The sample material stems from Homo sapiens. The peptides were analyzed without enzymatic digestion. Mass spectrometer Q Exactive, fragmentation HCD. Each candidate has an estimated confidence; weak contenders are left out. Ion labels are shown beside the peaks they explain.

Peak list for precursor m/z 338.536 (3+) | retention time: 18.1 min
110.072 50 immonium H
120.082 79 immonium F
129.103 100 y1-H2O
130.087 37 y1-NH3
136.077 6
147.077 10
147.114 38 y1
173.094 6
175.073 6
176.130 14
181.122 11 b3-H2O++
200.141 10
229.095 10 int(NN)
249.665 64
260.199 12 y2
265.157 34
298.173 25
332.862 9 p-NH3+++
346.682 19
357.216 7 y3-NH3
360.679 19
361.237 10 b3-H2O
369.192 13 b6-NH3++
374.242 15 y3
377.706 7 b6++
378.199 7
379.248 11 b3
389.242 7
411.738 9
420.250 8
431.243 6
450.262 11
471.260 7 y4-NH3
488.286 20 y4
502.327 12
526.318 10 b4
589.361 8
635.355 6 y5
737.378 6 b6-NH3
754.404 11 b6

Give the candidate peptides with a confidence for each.
HKLFNNLK (0.99)

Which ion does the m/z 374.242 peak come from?
mz=374.242; ion=y3; description=the last 3 residues (NLK), charge 1+